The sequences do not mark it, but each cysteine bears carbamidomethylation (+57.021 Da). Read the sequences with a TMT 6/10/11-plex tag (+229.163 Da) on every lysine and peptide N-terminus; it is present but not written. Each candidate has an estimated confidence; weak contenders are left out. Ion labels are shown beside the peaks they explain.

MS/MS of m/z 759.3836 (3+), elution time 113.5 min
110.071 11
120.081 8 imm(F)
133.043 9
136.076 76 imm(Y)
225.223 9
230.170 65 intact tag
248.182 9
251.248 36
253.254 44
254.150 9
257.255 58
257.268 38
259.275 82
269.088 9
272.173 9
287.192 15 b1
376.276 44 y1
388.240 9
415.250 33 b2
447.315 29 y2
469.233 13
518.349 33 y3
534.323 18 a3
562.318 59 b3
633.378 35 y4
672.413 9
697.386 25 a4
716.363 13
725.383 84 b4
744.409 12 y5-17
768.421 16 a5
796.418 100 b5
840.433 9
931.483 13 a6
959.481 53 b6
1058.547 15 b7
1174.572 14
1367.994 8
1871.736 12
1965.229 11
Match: GQFYAYVDGNNGQDAAK
Certainty: 0.99
Elemental formula: C95[13C]8H152N24[15N]2O32
Calculated monoisotopic mass: 2275.1275 Da
Mass error: +0.6 ppm
Explained intensity: 63%
Cleavages seen: 11 of 16
From protein: Metalloendopeptidase (MGAL_10B008861, A0A8B6E1G7)
Position in protein: 314-330
Observed mass: 2275.129 Da

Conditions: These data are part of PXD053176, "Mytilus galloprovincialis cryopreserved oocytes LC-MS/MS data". Taxonomy: Mytilus galloprovincialis. Experimental condition: material: oocytes; multiplexed conditions: seawater control, DMSO 1.5 M, ethylene glycol 1.5 M, each cryoprotectant with flash freezing or monitored slow freezing; fraction: 4. Protein cleavage by trypsin. Measurements were performed with LTQ Orbitrap Elite as the instrument.